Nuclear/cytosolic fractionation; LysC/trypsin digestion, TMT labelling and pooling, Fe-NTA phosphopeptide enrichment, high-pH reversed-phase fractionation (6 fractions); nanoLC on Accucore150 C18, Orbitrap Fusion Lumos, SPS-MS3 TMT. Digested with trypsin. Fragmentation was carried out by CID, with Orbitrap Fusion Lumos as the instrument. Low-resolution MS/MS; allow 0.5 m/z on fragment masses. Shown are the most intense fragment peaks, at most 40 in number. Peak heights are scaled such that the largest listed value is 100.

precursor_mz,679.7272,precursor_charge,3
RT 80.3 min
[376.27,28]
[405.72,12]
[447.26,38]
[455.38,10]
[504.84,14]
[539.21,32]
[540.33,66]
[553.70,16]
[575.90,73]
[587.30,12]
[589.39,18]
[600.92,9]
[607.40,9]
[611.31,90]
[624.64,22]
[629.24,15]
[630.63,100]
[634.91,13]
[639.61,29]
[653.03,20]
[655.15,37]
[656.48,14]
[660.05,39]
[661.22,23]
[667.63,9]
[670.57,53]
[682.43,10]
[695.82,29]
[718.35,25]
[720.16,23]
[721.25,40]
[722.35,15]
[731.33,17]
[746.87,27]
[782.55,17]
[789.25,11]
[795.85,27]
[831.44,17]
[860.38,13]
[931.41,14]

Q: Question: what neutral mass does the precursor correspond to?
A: 2036.160 Da, obtained as 3 × (m/z − 1.00728).

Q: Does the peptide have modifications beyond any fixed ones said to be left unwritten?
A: Yes, report a TMT 6/10/11-plex tag on the N-terminus, a TMT 6/10/11-plex tag on K1, phosphorylation on S4 and a TMT 6/10/11-plex tag on K14.

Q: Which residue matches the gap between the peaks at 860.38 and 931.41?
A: Observed 71.03, residue mass 71.04, matched to alanine (A).

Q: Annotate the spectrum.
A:
376.27,y(1) +K[TMT6plex]
447.26,y(2) +A
718.35,y(5) +AAE
789.25,y(6) +A
860.38,y(7) +A
931.41,y(8) +A
587.30,b(1) +[TMT6plex]-K[TMT6plex]
553.70,b(6)^2
589.39,b(7)^2 +A
695.82,b(10)^2 +AAA
731.33,b(11)^2 +A
795.85,b(12)^2 +E
831.44,b(13)^2 +A
629.24,y(4)-H2O
405.72,b(4)-H3PO4^2
540.33,b(7)-H3PO4^2
575.90,b(8)-H3PO4^2
611.31,b(9)-H3PO4^2
682.43,b(11)-H3PO4^2
746.87,b(12)-H3PO4^2
782.55,b(13)-H3PO4^2
656.48,a(2)

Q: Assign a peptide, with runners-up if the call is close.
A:
1. [TMT6plex]-K[TMT6plex]PGS[Phospho]VVAAAAAEAK[TMT6plex]	very strong, 99%

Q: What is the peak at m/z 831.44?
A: Ion: b(13)^2. m/z: 831.44. Corresponds to the first 13 residues (KPGSVVAAAAAEA), charge 2+.

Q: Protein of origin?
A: Methyl-CpG-binding protein 2 (MECP2, P51608), residues 271 to 284.

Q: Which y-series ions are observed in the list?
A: y1, y2, y5, y6, y7 and y8.